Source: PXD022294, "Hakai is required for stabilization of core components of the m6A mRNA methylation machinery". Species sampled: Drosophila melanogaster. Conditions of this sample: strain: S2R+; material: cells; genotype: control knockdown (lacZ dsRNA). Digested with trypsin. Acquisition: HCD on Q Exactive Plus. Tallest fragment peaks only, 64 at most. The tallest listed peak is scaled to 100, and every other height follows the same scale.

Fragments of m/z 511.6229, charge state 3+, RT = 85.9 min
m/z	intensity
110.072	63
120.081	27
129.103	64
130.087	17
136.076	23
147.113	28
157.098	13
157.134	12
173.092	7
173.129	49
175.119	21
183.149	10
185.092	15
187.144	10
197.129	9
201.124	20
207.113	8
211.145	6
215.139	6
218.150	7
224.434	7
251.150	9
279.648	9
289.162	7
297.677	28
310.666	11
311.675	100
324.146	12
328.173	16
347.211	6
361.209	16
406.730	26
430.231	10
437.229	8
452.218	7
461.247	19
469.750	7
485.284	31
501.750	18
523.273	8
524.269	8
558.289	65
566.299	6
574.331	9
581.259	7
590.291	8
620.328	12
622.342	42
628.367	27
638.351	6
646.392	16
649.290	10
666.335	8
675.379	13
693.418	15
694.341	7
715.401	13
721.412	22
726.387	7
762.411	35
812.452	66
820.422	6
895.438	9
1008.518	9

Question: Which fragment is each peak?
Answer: 147.113 -> y1 | 218.150 -> y2 | 628.367 -> y6 | 715.401 -> y7 | 812.452 -> y8 | 406.730 -> y8^2+ | 485.284 -> b4 | 622.342 -> b5 | 311.675 -> b5^2+ | 721.412 -> b6 | 361.209 -> b6^2+ | 566.299 -> b10^2+ | 129.103 -> y1-H2O | 130.087 -> y1-NH3 | 201.124 -> y2-NH3 | 693.418 -> a6 | 157.098 -> int. PS-CO | 185.092 -> int. PS | 197.129 -> int. VP | 251.150 -> int. LH | 524.269 -> int. PSPEL | 110.072 -> imm. H

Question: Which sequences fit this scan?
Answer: RQSLHVPSPELAAK - firm, 99%

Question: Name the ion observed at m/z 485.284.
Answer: m/z 485.284 represents b4, namely the first 4 residues (RQSL), charge 1+.